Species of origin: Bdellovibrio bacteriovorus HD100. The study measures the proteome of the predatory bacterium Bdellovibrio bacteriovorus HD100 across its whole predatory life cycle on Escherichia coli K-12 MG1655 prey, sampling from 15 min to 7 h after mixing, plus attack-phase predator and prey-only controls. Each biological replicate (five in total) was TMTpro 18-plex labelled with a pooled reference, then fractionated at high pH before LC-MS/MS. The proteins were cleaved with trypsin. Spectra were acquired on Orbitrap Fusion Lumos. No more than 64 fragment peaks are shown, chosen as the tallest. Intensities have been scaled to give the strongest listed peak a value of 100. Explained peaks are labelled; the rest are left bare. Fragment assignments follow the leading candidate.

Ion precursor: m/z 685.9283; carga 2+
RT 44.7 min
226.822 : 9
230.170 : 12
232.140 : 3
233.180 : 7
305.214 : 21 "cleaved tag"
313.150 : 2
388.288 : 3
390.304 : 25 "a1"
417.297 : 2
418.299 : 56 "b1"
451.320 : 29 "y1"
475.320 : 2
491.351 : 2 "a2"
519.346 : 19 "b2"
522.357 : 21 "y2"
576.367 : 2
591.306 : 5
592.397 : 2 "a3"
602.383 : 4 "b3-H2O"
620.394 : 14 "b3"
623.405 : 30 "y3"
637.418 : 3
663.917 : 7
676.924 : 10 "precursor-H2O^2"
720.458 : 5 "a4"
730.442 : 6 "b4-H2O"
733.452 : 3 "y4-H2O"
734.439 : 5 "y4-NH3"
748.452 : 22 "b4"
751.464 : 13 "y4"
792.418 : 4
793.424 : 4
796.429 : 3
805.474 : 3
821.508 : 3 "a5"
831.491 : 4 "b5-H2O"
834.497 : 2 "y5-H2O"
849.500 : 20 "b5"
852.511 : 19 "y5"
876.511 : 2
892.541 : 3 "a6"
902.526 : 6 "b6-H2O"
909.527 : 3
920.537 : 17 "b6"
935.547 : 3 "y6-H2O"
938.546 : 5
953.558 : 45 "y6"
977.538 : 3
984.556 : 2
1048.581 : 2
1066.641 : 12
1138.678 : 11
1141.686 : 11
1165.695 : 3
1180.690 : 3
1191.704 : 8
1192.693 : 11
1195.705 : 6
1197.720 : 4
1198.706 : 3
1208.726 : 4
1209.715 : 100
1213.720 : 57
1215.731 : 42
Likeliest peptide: [TMTpro]-ITTQTAK[TMTpro]
Match probability: 0.99
Mods: a TMTpro tag on the N-terminus and a TMTpro tag on K7
Formula: C48[13C]14H109N11[15N]4O18
Theoretical neutral mass: 1369.8426 Da
Mass error: -0.4 ppm
Explained intensity: 53%
From protein: DUF3617 domain-containing protein (Bd2314, Q6MKR9)
Location: 104-110
Residues whose order the peaks leave open: none